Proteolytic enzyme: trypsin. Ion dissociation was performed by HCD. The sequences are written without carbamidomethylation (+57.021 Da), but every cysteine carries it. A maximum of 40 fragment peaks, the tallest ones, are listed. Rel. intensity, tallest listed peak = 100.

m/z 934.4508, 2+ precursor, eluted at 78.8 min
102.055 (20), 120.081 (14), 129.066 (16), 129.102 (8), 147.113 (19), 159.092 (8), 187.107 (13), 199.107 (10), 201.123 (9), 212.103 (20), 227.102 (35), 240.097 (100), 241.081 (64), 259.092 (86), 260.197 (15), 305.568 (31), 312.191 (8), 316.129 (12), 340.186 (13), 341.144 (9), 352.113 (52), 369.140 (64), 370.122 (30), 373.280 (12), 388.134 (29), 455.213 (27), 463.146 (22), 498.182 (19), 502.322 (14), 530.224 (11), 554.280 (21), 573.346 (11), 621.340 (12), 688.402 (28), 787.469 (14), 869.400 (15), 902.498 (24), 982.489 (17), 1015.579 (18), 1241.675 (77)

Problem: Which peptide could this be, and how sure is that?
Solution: {"(pyro)-QQEEEPEIDVWELLK": "very strong, 99%"}

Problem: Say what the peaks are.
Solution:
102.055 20 immonium E
120.081 14 ?
129.066 16 ?
129.102 8 y(1)-H2O+
147.113 19 y(1)+
159.092 8 immonium W
187.107 13 ?
199.107 10 int. EP-CO
201.123 9 ?
212.103 20 a(2)+
227.102 35 int. EP
240.097 100 b(2)+
241.081 64 int. EE-H2O
259.092 86 int. EE
260.197 15 y(2)+
305.568 31 ?
312.191 8 ?
316.129 12 int. WE
340.186 13 int. PEI
341.144 9 a(3)+
352.113 52 b(3)-NH3+
369.140 64 b(3)+
370.122 30 int. EEE-H2O
373.280 12 y(3)+
388.134 29 int. EEE
455.213 27 int. PEID
463.146 22 ?
498.182 19 b(4)+
502.322 14 y(4)+
530.224 11 int. DVWE
554.280 21 int. PEIDV
573.346 11 ?
621.340 12 y(10)++
688.402 28 y(5)+
787.469 14 y(6)+
869.400 15 ?
902.498 24 y(7)+
982.489 17 ?
1015.579 18 y(8)+
1241.675 77 y(10)+

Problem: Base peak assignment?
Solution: The ion observed at m/z 240.097 is b(2)+. It represents the first 2 residues (QQ), charge 1+.

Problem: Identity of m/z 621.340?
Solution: m/z 621.340 represents y(10)++, namely the last 10 residues (PEIDVWELLK), charge 2+.

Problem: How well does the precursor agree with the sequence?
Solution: m/z calculated: 934.4516. Resulting error: -0.9 ppm.